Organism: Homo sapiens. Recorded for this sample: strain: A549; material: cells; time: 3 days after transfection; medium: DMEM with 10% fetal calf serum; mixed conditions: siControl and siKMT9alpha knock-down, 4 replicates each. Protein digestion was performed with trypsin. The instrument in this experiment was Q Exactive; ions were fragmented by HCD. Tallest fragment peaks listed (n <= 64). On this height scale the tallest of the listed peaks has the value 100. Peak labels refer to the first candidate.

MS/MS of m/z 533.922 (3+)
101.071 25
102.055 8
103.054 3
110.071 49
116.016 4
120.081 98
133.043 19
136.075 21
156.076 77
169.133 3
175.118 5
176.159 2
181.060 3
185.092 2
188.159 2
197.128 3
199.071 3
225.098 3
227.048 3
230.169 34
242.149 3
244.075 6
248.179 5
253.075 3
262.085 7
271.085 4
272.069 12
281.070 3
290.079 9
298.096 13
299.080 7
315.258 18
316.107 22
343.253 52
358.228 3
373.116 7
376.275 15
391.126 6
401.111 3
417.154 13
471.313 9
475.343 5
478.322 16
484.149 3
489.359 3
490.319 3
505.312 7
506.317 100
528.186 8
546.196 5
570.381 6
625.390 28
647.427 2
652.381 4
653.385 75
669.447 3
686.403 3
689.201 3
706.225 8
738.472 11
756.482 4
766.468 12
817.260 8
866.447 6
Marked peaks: 156.076 [y1 +H]; 316.107 [y2 +C[Carbamidomethyl]]; 417.154 [y3 +T]; 546.196 [y4 +E]; 706.225 [y5 +C[Carbamidomethyl]]; 343.253 [b1 +[TMT6plex]-L]; 506.317 [b2 +Y]; 653.385 [b3 +F]; 766.468 [b4 +L]; 298.096 [y2-H2O]; 528.186 [y4-H2O]; 817.260 [y6-NH3]; 315.258 [a1]; 478.322 [a2]; 625.390 [a3]; 738.472 [a4]; 242.149 [int(LQ)]; 244.075 [int(TC[Carbamidomethyl]-H2O)]; 262.085 [int(TC[Carbamidomethyl])]; 272.069 [int(C[Carbamidomethyl]E-H2O)]; 290.079 [int(C[Carbamidomethyl]E)]; 373.116 [int(C[Carbamidomethyl]ET-H2O)]; 391.126 [int(C[Carbamidomethyl]ET)]; 101.071 [imm. Q]; 102.055 [imm. E]; 110.071 [imm. H]; 120.081 [imm. F]; 133.043 [imm. C(cam)]; 136.075 [imm. Y]; 230.169 [tag ion]
Call: [TMT6plex]-LYFLQC[Carbamidomethyl]ETC[Carbamidomethyl]H (confidence 99%)
Molecular formula: C68[13C]4H107N16[15N]O20S2 | Calculated monoisotopic mass: 1598.7424 Da | Share of listed intensity explained: 85% | Cleavages seen: 9 of 9 | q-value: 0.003 | From protein: Eukaryotic translation initiation factor 2 subunit 2 (EIF2S2, P20042) | Protein positions: 297-306 | Neutral mass: 1598.744 Da